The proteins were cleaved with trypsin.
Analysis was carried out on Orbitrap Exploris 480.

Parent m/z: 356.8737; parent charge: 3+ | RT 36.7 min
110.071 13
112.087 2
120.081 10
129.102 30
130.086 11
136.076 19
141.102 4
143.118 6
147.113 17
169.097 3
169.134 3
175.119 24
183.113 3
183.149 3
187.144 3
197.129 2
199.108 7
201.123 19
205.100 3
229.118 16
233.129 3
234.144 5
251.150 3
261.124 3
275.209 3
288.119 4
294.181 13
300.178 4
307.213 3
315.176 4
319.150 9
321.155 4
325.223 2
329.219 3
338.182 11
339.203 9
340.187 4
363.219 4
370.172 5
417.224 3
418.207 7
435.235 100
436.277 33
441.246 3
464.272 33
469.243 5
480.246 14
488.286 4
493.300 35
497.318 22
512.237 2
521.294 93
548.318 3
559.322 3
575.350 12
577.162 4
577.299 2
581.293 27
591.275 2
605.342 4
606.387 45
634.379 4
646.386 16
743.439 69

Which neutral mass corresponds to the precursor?
Using (m/z − 1.00728) × 3, the mass is 1067.599 Da.

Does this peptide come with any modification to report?
None.

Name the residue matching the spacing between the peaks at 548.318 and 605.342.
Delta = 57.024; match: glycine (G) (residue mass 57.021).

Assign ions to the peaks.
* 435.24 = y3
* 521.29 = b5
* 606.39 = a6
* 493.30 = a5
* 464.27 = b4
* 436.28 = a4
* 175.12 = y1
* 136.08 = imm. Y
* 110.07 = imm. H
* 338.18 = y2
* 418.21 = y3-NH3
* 634.38 = b6
* 605.34 = y5
* 321.16 = y2-NH3
* 417.22 = y3-H2O
* 548.32 = y4
* 112.09 = imm. R-NH3

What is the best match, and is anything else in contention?
LRGHGIPYR [99%]